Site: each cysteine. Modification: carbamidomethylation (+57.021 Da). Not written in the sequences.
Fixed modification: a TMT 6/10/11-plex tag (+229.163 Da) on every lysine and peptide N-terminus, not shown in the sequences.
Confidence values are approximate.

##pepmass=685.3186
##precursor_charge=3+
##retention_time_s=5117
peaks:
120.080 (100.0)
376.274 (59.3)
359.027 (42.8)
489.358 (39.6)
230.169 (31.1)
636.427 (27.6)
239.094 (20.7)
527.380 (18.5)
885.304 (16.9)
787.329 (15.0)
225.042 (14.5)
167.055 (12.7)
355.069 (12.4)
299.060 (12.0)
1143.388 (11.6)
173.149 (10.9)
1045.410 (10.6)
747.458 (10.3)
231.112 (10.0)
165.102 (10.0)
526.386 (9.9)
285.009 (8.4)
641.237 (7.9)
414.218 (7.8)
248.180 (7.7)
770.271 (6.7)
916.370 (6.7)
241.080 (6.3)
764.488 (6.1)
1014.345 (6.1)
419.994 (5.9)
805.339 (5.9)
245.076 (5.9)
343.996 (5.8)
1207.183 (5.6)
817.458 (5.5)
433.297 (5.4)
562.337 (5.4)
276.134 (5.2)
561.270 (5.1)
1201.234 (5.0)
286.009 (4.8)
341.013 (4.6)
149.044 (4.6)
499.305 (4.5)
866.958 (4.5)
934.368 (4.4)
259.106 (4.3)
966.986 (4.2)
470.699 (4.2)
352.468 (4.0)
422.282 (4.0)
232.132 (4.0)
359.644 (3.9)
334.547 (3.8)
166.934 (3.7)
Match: S[Phospho]DEEDEEFQFIK
Est. probability: 99%
Mods: phosphorylation on S1
Theoretical neutral mass: 2052.9335 Da
Mass error: +0.2 ppm
Matched intensity: 55%
Cleavages seen: 9 of 11
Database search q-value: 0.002
Organism: Homo sapiens
Specificity: one end was not made by the enzyme
Order not shown by the fragments: S1-E3
Fragment assignments: imm(F) 120.08 | y1+ 376.27 | y2+ 489.36 | cleaved tag 230.17 | y3+ 636.43 | b5+ 885.30 | b5-H3PO4+ 787.33 | b7+ 1143.39 | b7-H3PO4+ 1045.41 | y4-NH3+ 747.46 | b3+ 641.24 | b2-H3PO4+ 414.22 | b4+ 770.27 | b6-H3PO4+ 916.37 | y4+ 764.49 | b6+ 1014.35 | internal DE 245.08 | internal FQ 276.13

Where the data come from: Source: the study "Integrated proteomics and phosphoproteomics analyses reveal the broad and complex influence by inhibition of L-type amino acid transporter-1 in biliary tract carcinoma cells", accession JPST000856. The biological material was derived from Homo sapiens. Conditions of this sample: strain: HuCCT1; material: biliary tract cancer cells; extract: IMAC phosphopeptide enrichment. The peptides come from proteins digested with trypsin. Spectrometer: Q Exactive.